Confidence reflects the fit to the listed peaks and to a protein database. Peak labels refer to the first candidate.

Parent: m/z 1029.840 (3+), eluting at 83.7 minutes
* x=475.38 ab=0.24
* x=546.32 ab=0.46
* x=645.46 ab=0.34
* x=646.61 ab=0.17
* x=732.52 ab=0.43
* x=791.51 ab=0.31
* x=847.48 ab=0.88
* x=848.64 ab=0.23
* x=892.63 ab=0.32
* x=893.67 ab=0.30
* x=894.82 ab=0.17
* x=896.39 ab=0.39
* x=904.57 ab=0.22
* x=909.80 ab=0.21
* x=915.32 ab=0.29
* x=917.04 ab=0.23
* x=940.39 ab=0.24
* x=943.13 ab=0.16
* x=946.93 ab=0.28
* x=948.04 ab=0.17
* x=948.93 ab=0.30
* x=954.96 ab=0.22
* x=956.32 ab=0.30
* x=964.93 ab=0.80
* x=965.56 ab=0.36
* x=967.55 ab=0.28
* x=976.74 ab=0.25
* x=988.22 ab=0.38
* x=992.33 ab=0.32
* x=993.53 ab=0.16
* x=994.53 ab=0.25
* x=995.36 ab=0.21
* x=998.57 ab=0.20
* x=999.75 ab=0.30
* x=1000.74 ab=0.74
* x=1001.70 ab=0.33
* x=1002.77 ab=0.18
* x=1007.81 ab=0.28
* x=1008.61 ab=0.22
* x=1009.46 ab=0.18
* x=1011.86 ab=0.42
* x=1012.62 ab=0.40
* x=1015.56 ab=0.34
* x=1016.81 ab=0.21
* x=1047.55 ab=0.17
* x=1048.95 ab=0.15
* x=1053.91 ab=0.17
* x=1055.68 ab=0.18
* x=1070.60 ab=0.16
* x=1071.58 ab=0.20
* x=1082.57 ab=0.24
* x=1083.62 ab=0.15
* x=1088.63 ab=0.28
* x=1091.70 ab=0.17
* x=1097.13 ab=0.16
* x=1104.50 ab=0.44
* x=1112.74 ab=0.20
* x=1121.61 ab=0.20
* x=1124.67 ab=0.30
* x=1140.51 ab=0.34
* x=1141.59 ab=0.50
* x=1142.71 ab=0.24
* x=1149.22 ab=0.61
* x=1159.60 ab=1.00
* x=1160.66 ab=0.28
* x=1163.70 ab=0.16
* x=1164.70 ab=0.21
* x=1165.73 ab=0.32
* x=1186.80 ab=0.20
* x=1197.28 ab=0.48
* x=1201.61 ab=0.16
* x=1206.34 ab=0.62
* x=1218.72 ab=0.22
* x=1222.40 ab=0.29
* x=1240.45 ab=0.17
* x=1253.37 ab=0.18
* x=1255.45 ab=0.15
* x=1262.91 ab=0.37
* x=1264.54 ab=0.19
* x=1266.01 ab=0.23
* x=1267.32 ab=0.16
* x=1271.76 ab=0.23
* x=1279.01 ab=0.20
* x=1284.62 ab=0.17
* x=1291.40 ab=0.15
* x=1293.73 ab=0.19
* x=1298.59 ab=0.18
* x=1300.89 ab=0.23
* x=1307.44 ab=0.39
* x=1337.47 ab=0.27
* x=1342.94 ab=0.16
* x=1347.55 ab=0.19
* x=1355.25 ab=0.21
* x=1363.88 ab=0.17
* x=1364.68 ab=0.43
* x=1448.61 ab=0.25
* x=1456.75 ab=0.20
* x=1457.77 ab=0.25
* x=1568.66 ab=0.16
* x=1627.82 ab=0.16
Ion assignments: 475.38 [y3+], 546.32 [y4+], 645.46 [y5+], 732.52 [y6+], 847.48 [y7+], 1104.50 [y10+], 1347.55 [y12+], 964.93 [y17++], 1000.74 [y18++], 1149.22 [y21++], 1206.34 [y22++], 791.51 [b6+], 1088.63 [b9+], 1159.60 [b10+], 1627.82 [b14+], 1222.40 [b22++], 1271.76 [b23++], 1307.44 [b24++], 1070.60 [b9-H2O+], 1071.58 [b9-NH3+], 1262.91 [b23-H2O++], 646.61 [y5+ isotope], 848.64 [y7+ isotope], 1160.66 [b10+ isotope]
Peptide call: LITWYNPLSAPELELDQAGEN(+0.98)SVANWR - firm
Elemental formula: C139H207N35O45; Cleavages seen: 12 of 26; Protein: Phosphatidylinositol 4-kinase alpha (Pi4ka, E9Q3L2); Location: 1506-1532; Taxon: Mus musculus; Observed mass: 3086.498 Da; Residues the ladder does not order: L1-Y5, P7-S9, P11-E14, D16-Q17, A18-E20, N25-R27

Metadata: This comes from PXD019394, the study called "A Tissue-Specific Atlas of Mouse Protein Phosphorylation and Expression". Derived from Mus musculus. Sample conditions: run type: fraction series; material: brain; extract: whole proteome, in-gel tryptic digest; fraction: 3. Proteins were digested with trypsin. Fragmentation was carried out by CID, with LTQ Orbitrap as the instrument. Low-resolution MS/MS; allow 0.5 m/z on fragment masses.